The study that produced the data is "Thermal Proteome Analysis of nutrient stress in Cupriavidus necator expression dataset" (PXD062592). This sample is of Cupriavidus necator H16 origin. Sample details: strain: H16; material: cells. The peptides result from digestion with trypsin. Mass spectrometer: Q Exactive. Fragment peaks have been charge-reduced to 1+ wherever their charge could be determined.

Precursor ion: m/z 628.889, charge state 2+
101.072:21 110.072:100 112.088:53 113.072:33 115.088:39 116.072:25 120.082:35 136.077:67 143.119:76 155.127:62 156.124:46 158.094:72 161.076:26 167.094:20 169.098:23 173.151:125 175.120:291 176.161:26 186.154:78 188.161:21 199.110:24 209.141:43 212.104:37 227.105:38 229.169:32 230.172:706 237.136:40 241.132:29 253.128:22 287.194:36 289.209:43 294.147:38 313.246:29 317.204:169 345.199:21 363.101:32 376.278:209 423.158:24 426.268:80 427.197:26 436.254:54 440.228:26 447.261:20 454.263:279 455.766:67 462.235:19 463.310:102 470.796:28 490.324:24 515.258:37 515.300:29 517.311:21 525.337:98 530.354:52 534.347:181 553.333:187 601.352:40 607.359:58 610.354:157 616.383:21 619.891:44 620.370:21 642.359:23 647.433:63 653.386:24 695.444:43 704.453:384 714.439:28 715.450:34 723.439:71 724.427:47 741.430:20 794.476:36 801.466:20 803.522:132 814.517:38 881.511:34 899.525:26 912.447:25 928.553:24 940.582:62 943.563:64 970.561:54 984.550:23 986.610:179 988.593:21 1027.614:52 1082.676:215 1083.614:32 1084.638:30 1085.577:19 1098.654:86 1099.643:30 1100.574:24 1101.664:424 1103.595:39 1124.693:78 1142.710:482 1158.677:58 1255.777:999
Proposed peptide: [TMT6plex]-SHVGIASK[TMT6plex] (near certain)
Modified residues: a TMT 6/10/11-plex tag on the N-terminus and a TMT 6/10/11-plex tag on K8
Chemical formula: C50[13C]8H99N13[15N]2O15
Calculated monoisotopic mass: 1255.7654 Da
Share of listed intensity explained: 38%
Cleavages seen: 7 of 7
Protein: Aspartokinase (lysC, Q0KCA5)
Protein positions: 362-369
Neutral mass: 1255.763 Da
Fragment assignments:
y1: 376.278
y2: 463.310
y3: 534.347
y4: 647.433
y5: 704.453
y6: 803.522
y7: 940.582
y7(2+): 470.796
b1: 317.204
b2: 454.263
b3: 553.333
b4: 610.354
b5: 723.439
b6: 794.476
b7: 881.511
b2-H2O: 436.254
a1: 289.209
a2: 426.268
a3: 525.337
a5: 695.444
parent-H2O(2+): 619.891
imm. H: 110.072
cleaved tag: 230.172